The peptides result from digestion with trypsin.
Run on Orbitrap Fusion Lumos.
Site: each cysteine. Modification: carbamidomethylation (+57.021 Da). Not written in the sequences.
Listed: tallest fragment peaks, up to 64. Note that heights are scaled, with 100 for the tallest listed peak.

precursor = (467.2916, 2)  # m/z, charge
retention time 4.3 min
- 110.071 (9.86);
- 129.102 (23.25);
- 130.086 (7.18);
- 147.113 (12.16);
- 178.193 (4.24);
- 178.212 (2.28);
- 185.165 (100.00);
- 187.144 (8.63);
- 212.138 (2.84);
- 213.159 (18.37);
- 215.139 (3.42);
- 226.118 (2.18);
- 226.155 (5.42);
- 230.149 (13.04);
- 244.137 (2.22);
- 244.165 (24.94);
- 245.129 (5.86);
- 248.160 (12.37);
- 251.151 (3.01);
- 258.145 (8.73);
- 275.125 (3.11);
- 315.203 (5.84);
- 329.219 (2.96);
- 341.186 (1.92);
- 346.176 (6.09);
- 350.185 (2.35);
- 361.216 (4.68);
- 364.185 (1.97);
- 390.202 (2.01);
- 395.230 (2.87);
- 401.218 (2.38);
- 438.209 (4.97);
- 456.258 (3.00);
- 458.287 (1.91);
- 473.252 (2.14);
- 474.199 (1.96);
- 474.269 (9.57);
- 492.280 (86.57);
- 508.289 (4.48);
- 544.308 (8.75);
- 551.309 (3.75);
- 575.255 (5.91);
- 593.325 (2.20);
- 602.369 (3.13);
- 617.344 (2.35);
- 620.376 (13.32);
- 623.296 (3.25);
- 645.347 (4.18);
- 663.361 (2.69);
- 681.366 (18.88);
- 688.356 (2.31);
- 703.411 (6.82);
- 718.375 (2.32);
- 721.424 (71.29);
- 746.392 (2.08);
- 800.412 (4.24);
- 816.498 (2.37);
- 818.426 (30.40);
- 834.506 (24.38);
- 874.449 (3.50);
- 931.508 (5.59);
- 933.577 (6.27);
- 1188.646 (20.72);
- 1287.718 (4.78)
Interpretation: VITKPFTK
Confidence in the match: confident, 99%
Elemental formula: C45H76N10O11
Error: -0.9 ppm
Precursor neutral mass: 932.569 Da
Order taken from the database: none
Assigned peaks: y1-18 (129.10) | y1-17 (130.09) | y1 (147.11) | a2 (185.17) | internal-IT-28 (187.14) | b2 (213.16) | internal-IT (215.14) | internal-KP (226.16) | y2-18 (230.15) | internal-PF (245.13) | y2 (248.16) | internal-PFT (346.18) | y6^2 (361.22) | y3 (395.23) | prec-18^2 (458.29) | y4-18 (474.27) | y4 (492.28) | y5-18 (602.37) | y5 (620.38) | y6-18 (703.41) | y6 (721.42) | y7-18 (816.50) | y7 (834.51) | prec (933.58)
Probably mixed in: IVSGIIHHTQAPK (3+), giving y2 (244.17) | y3 (315.20) | y5 (544.31) | y6 (681.37) | y7 (818.43) | y8 (931.51) | y11 (1188.65) | y12 (1287.72)